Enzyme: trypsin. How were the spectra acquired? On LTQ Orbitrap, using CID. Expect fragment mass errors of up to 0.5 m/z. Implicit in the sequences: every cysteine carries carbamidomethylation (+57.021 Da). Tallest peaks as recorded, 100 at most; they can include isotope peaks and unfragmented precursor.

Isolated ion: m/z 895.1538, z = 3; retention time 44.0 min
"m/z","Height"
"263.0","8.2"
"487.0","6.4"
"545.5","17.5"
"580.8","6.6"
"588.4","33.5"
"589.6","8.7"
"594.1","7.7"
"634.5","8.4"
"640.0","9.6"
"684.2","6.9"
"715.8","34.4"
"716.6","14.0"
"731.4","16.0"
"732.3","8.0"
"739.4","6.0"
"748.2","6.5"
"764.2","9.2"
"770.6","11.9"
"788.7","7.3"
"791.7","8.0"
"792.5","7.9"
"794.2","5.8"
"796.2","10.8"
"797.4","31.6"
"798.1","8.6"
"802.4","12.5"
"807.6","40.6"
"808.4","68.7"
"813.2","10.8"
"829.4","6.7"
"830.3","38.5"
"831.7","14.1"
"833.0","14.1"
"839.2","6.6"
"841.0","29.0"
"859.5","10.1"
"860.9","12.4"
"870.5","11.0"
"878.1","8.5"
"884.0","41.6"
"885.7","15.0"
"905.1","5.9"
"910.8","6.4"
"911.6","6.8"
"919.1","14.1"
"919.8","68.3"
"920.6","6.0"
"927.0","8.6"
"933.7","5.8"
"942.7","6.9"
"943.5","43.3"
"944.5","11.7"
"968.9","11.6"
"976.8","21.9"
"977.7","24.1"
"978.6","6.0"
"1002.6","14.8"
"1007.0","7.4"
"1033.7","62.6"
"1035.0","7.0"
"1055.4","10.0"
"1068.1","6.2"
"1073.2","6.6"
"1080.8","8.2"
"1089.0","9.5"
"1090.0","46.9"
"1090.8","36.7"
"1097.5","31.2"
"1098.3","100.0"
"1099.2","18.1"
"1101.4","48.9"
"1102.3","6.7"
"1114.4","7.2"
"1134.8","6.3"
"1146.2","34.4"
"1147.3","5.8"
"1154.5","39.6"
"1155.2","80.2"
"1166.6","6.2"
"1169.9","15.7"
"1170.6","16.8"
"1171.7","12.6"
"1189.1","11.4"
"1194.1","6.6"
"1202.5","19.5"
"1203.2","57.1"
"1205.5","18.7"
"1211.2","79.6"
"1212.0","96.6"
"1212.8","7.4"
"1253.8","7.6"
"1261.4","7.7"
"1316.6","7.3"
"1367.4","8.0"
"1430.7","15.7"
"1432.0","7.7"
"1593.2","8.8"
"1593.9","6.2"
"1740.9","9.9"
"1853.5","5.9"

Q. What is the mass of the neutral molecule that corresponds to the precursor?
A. It comes to 2682.440 Da, via (m/z − 1.00728) × 3.

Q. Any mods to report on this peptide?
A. No reportable modification.

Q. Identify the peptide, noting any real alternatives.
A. YVLLEIDRVSQNYFLNKNELGR (99%)

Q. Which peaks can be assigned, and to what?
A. 263.0 (b2), 588.4 (y5), 684.2 (y11++), 715.8 (b12++), 731.4 (b6), 732.3 (b6 isotope), 739.4 (y12-H2O++), 748.2 (y12++), 791.7 (y13++), 797.4 (b13++), 830.3 (y7), 841.0 (y21+++), 919.8 (y15++), 943.5 (y8), 944.5 (y8 isotope), 976.8 (y16++), 1002.6 (b8), 1033.7 (y17++), 1089.0 (y18-H2O++), 1098.3 (y18++), 1101.4 (b9), 1102.3 (b9 isotope), 1154.5 (y19++), 1169.9 (b19++), 1211.2 (y20++), 1253.8 (y10), 1316.6 (b11), 1430.7 (b12), 1593.9 (b13), 1740.9 (b14)

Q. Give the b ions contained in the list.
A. b2, b6, b8, b9, b11, b12, b13, b14 and b19.

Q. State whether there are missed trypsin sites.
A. It contains 2, located after R8 and K17.

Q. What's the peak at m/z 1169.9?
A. At m/z 1169.9: b19++, corresponding to the first 19 residues (YVLLEIDRVSQNYFLNKNE), charge 2+.